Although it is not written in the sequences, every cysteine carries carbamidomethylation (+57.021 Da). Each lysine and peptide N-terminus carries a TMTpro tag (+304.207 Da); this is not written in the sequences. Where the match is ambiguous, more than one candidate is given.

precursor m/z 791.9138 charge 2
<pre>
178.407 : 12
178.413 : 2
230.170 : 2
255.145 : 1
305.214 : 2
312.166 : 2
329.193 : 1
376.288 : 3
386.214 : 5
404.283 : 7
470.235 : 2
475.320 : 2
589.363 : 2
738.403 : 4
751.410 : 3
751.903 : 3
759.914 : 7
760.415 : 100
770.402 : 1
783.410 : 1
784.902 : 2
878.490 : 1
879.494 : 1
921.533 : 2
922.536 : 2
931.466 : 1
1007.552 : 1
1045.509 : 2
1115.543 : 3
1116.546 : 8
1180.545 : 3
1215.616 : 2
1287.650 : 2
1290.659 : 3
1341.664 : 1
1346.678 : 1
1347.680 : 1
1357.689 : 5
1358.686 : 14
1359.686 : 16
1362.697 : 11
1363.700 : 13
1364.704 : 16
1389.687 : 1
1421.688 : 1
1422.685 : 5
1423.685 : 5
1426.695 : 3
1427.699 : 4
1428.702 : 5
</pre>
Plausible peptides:
1) VANTSTQTM[Oxidation]GPR: 0.55
2) something unlisted: 0.45
Measured neutral mass: 1581.813 Da
Assigned peaks:
329.193 y3
404.283 b1
475.320 b2
589.363 b3
878.490 b6
255.145 y2-NH3
312.166 y3-NH3
1115.543 y11-CH4SO
760.415 b5-NH3
376.288 a1
759.914 precursor-CH4SO++
305.214 cleaved tag
879.494 b6 iso1

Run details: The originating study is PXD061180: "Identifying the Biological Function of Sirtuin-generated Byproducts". The specimen is from Homo sapiens. Sample details: strain: HCT116; material: cell lysate; extract: soluble fraction after 48-58 °C heat gradient; multiplexed treatments: water control, O-acetyl-ADP-ribose, ADP-ribose, nicotinamide, NAD, AMP (1 mM each). The digestion used trypsin. Spectra were recorded on Orbitrap Fusion Lumos using HCD fragmentation.